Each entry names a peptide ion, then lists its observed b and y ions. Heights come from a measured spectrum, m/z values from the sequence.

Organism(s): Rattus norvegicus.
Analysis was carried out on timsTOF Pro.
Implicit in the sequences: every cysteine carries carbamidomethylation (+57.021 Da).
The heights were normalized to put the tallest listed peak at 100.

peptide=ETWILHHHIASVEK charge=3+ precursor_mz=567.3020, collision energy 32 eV
276.155  80 = y2
392.222  53 = y7++
417.177  44 = b3
460.751  88 = y8++
462.256  47 = y4
529.281  69 = y9++
533.293  44 = y5
585.823  100 = y10++
642.365  56 = y11++
643.345  61 = b5
646.377  38 = y6
663.341  74 = b11++
735.404  88 = y12++
777.397  37 = b13++
780.404  30 = b6
783.436  32 = y7
920.495  42 = y8
1170.638  24 = y10
1325.675  40 = b11

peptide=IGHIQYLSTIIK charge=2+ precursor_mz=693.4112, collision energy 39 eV
260.197  46 = y2
421.256  49 = b4
561.361  34 = y5
712.378  54 = b6
825.462  7 = b7
965.567  43 = y8
1013.541  29 = b9
1078.651  100 = y9

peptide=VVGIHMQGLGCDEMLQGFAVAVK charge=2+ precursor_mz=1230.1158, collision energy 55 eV
416.287  97 = y4
506.309  98 = b5
637.349  43 = b6
691.414  57 = y7
765.408  82 = b7
935.513  75 = b9
1152.565  100 = b11